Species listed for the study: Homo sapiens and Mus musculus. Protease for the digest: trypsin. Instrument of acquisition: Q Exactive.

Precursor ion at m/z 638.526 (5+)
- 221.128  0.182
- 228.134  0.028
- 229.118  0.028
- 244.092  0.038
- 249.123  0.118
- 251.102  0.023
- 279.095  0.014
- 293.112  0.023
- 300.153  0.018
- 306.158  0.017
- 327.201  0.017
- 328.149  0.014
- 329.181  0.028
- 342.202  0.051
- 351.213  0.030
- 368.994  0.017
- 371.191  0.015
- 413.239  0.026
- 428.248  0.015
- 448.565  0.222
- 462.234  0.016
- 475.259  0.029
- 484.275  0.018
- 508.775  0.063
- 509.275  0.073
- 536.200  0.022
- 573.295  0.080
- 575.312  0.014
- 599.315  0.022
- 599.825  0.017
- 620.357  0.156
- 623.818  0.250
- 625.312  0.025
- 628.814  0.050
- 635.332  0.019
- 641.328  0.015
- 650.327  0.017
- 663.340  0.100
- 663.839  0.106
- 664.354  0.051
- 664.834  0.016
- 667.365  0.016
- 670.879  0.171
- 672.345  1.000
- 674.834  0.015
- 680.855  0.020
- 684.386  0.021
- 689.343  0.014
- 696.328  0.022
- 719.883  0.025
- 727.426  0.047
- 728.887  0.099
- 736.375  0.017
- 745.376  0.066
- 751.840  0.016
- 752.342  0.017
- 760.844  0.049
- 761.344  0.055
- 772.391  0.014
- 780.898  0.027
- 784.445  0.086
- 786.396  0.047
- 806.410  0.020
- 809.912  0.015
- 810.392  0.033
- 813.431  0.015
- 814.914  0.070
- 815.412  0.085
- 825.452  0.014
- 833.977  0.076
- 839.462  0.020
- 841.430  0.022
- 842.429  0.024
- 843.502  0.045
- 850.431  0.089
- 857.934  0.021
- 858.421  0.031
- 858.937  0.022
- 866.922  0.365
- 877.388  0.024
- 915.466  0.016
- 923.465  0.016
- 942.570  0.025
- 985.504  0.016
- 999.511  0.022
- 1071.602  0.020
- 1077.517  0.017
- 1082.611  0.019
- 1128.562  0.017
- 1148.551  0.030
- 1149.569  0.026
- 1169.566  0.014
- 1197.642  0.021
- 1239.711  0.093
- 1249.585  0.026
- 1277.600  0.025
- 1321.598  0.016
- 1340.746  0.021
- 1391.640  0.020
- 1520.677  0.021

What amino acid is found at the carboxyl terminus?
That is arginine (R).

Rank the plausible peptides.
IVEAANKKEVDYEAGDIPTEWEAWIRR
Certainty: 0.99
Other possibilities: none

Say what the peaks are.
internal VE at 229.118, internal AGD at 244.092, internal DY-CO at 251.102, internal DY at 279.095, internal YE at 293.112, internal VEA at 300.153, internal PTE at 328.149, b3 at 342.202, y5²⁺ at 351.213, internal VEAA at 371.191, b4 at 413.239, y10³⁺ at 448.565, b5 at 484.275, y7²⁺ at 508.775, y7²⁺ M+1 at 509.275, y8²⁺ at 573.295, y9²⁺ at 623.818, y10-H2O²⁺ at 663.340, y10-NH3²⁺ at 663.839, y10²⁺ at 672.345, b12²⁺ at 680.855, y5-NH3 at 684.386, y11-H2O²⁺ at 719.883, y11²⁺ at 728.887, b13-H2O²⁺ at 736.375, b13²⁺ at 745.376, b14-NH3²⁺ at 772.391, b14²⁺ at 780.898, y12²⁺ at 786.396, y6-NH3 at 813.431, y13²⁺ at 814.914, y13²⁺ M+1 at 815.412, y14-H2O²⁺ at 841.430, y14²⁺ at 850.431, b16²⁺ at 866.922, b17²⁺ at 923.465, y7-NH3 at 999.511, b10 at 1082.611, y8-NH3 at 1128.562, b11 at 1197.642